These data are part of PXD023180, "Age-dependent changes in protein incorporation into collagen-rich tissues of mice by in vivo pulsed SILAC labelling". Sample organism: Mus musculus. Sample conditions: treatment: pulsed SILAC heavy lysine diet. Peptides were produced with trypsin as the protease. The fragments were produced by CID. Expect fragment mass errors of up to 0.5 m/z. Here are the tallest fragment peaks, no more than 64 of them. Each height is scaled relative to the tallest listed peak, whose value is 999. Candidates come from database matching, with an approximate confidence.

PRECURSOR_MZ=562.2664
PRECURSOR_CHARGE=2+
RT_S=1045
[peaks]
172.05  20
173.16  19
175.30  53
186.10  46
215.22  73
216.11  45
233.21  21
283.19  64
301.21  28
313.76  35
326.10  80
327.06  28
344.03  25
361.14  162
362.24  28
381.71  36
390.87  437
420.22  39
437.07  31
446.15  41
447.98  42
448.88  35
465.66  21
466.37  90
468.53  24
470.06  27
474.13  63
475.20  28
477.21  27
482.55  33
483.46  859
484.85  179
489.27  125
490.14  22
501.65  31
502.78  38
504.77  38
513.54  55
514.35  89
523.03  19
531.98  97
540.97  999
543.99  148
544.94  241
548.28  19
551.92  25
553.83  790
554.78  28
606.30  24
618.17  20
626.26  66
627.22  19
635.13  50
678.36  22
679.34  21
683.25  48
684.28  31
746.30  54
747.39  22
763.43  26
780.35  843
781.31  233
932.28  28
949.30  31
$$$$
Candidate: [Carbamyl]-DGQPGHKGER (0.45)
Measured neutral mass: 1122.518 Da
Annotated peaks:
b3-H2O: 326.10
b3: 344.03
y3: 361.14
y3 isotope: 362.24
y7^2+: 390.87
b9-H2O^2+: 466.37
y9^2+: 483.46
y4: 489.27
y4 isotope: 490.14
b6-NH3: 618.17
y5: 626.26
y5 isotope: 627.22
b6: 635.13
y6: 683.25
b7-NH3: 746.30
b7-NH3 isotope: 747.39
y7: 780.35
y7 isotope: 781.31
b9-NH3: 932.28
b9: 949.30